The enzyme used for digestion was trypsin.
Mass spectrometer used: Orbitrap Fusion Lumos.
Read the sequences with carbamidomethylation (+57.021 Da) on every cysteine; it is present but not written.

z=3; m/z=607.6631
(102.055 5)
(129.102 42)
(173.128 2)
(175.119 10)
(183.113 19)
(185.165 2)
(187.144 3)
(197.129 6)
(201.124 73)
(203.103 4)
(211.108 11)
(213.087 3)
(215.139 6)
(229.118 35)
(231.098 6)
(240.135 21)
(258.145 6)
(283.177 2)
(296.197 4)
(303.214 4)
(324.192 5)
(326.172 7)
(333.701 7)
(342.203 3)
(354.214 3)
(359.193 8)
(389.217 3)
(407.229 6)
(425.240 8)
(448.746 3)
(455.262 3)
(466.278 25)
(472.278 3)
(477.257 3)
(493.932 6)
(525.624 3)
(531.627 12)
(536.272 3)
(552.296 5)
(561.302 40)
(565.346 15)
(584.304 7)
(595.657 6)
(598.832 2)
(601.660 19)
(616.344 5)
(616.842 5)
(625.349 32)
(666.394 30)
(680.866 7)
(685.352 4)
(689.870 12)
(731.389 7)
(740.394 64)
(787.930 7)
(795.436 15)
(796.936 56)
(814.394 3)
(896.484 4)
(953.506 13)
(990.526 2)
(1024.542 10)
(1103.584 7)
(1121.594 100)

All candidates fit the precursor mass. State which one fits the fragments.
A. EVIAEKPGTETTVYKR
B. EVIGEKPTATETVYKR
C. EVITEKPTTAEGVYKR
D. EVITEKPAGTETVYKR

Chosen: D (EVITEKPAGTETVYKR).

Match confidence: secure, 99%
Identified fragments: y1 +R 175.119 | y2 +K 303.214 | y3 +Y 466.278 | y4 +V 565.346 | y4^2 283.177 | y5 +T 666.394 | y5^2 333.701 | y6 +E 795.436 | y7 +T 896.484 | y7^2 448.746 | y8 +G 953.506 | y8^2 477.257 | y9 +A 1024.542 | y10 +P 1121.594 | y10^2 561.302 | y11^2 +K 625.349 | y12^2 +E 689.870 | y13^2 +T 740.394 | y13^3 493.932 | y14^2 +I 796.936 | y14^3 531.627 | b2 +EV 229.118 | b3 +I 342.203 | y6-H2O^2 389.217 | y10-H2O 1103.584 | y10-H2O^2 552.296 | y11-H2O^2 616.344 | y12-H2O^2 680.866 | y13-H2O^2 731.389 | y14-H2O^2 787.930 | b2-H2O 211.108 | b3-H2O 324.192 | b4-H2O 425.240 | a1 102.055 | a2 201.124 | precursor-H2O^3 601.660 | IT-CO internal 187.144 | IT-H2O internal 197.129 | TE-CO internal 203.103 | TE-H2O internal 213.087 | IT internal 215.139 | TE internal 231.098 | EK-H2O internal 240.135 | EK internal 258.145 | KPAG internal 354.214 | TEK internal 359.193 | ITEK internal 472.278 | y11-H2O^2 isotope 616.842